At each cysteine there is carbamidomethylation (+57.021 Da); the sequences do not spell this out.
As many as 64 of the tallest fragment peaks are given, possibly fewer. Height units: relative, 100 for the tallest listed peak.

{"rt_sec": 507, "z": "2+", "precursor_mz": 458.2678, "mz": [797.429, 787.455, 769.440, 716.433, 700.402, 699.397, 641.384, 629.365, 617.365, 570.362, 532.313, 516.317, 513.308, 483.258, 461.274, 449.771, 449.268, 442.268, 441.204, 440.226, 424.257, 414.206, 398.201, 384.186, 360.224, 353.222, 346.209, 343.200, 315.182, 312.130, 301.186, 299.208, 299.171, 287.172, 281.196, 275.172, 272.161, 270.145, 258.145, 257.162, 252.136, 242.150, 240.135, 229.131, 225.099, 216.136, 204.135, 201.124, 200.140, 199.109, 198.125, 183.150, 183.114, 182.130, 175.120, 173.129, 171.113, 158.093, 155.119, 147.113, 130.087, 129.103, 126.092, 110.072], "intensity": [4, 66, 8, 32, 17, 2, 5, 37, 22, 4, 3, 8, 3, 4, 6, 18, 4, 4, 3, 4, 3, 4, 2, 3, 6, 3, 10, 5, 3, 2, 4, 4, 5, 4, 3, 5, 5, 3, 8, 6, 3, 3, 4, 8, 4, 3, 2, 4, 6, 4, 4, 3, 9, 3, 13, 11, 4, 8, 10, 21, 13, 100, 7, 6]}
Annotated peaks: y1 (147.113) | y4 (360.224) | y5 (461.274) | y6 (532.313) | y7 (629.365) | y7^2 (315.182) | y8 (700.402) | b2 (216.136) | b3 (287.172) | y1-H2O (129.103) | y1-NH3 (130.087) | y4-NH3 (343.200) | y6-NH3^2 (258.145) | b2-H2O (198.125) | b2-NH3 (199.109) | b3-NH3 (270.145) | prec-H2O^2 (449.268) | internal-APA (240.135) | internal-PATGG (384.186) | internal-PATGGV (483.258)
Proposed sequence: KSAPATGGVK (near certain, 99%)
Mods: none; Chemical formula: C39H70N12O13; Theoretical neutral mass: 914.5185 Da; Mass error: +2.7 ppm; Cleavages seen: 6 of 9

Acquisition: Biological source: Homo sapiens. enzyme=trypsin. Which instrument and fragmentation? Q Exactive and HCD.